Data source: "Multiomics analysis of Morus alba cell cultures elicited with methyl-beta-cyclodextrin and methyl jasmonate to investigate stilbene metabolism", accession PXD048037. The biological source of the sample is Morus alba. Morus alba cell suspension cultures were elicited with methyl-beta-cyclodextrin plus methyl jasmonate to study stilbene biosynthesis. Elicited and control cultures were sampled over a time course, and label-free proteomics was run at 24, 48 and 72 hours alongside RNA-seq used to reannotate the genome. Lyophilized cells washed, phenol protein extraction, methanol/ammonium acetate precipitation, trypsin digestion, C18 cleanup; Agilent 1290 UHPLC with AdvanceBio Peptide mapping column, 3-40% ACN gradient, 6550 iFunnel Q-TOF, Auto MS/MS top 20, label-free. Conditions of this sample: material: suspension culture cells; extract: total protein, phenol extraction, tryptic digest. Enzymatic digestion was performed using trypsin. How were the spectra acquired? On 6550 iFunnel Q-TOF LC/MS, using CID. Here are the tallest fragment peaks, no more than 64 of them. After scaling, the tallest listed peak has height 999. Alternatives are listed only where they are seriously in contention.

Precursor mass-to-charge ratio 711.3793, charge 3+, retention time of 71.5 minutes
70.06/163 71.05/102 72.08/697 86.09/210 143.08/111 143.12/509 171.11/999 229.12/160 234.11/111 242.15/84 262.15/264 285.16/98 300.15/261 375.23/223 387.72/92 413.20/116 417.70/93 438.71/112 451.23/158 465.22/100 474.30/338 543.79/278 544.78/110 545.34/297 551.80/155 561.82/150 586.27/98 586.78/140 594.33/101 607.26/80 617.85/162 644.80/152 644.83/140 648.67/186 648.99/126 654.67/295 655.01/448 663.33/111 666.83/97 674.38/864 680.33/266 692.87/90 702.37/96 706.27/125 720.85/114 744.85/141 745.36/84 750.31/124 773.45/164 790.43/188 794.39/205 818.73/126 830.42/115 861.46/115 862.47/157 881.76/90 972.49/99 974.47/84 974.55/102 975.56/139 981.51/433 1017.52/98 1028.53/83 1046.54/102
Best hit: VAPTYHLYTPSEVEAVISR
Match confidence: good
Other possibilities: n/a
PTMs: none
Theoretical neutral mass: 2131.0950 Da
Bonds covered: 9 of 18
Protein: Proteasome subunit alpha type (L484_024735, W9RD00)
Residues: 228-246
Precursor neutral mass: 2131.116 Da
Interpreted peaks: y2+ = 262.15, y3+ = 375.23, y4+ = 474.30, y5+ = 545.34, y6+ = 674.38, y7+ = 773.45, y10++ = 543.79, y11++ = 594.33, y17++ = 981.51, y17+++ = 654.67, b2+ = 171.11, b9+ = 1046.54, b12++ = 680.33, b14++ = 794.39, y9-NH3+ = 972.49, y12-H2O++ = 666.83, b9-H2O+ = 1028.53, b13-H2O++ = 720.85, a2+ = 143.12, VEA internal = 300.15, PSEV internal = 413.20, imm P = 70.06, imm V = 72.08, imm L/I = 86.09, y17+++ isotope = 655.01